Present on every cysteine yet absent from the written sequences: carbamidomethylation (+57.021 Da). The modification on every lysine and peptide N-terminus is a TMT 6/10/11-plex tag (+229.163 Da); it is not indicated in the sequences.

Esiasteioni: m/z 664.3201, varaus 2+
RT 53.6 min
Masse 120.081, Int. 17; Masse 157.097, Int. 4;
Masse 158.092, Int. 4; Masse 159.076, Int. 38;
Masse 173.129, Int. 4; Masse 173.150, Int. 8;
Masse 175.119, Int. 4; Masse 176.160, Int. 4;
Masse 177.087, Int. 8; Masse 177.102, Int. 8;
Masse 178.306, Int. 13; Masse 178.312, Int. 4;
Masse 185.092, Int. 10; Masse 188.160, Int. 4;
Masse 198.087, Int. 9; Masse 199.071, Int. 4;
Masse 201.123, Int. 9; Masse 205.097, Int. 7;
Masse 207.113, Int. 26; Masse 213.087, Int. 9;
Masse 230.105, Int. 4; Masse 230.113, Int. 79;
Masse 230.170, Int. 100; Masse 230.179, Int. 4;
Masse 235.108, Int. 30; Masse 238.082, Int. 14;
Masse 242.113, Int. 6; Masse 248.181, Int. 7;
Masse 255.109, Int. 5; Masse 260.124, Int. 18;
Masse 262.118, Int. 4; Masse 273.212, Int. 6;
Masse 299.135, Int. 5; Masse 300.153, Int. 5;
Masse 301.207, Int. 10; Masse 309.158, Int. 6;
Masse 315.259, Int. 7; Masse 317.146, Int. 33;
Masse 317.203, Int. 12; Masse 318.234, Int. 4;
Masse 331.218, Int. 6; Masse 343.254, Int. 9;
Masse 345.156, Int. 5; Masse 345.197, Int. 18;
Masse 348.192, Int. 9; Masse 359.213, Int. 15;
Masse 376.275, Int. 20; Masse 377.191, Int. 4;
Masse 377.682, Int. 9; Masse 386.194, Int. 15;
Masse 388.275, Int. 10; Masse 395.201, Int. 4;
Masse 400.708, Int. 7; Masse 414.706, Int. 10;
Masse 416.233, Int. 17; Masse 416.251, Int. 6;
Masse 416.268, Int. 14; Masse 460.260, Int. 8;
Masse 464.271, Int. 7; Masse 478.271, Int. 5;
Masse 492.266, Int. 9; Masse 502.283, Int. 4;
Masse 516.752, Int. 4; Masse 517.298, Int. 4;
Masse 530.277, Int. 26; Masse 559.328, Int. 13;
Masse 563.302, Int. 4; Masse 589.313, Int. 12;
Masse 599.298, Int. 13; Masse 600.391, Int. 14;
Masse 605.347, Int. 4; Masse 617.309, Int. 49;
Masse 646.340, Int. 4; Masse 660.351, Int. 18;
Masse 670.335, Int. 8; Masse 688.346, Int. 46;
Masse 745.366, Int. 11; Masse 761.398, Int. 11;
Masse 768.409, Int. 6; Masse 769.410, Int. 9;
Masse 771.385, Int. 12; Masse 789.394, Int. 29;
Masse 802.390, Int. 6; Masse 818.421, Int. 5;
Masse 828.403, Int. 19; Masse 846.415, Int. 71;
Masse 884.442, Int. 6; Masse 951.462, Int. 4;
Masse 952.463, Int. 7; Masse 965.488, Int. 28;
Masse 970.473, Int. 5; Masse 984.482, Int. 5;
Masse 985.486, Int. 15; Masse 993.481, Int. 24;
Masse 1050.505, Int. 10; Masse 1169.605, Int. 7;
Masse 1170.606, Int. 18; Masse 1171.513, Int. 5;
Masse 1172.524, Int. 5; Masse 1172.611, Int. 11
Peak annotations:
120.081 immonium F
159.076 y2-H2O
177.087 y2
230.113 int ATG
230.170 tag ion
260.124 y3-H2O
262.118 int GFG
273.212 a1
301.207 b1
317.146 y4-H2O
416.233 b2
502.283 a3
530.277 b3
589.313 a4
599.298 b4-H2O
617.309 b4
660.351 a5
670.335 b5-H2O
688.346 b5
761.398 a6
771.385 b6-H2O
789.394 b6
818.421 a7
828.403 b7-H2O
846.415 b7
965.488 a8
993.481 b8
1050.505 b9
Leading candidate: ADNSATGFGTGT (99%)
Modifications: only the fixed ones; Monoisotopic mass: 1326.6255 Da; Bond coverage: 10 of 11; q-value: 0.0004; Organism: Mus musculus; Observed mass: 1326.626 Da; Peptide ends: one end was not made by the enzyme; Order taken from the database: G11-T12

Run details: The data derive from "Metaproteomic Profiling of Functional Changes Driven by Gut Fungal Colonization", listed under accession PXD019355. Sampled organism(s): Mus musculus. Sample details: material: jejunal tissue. The digesting enzyme was trypsin. How were the spectra acquired? On Orbitrap Fusion Lumos, using HCD.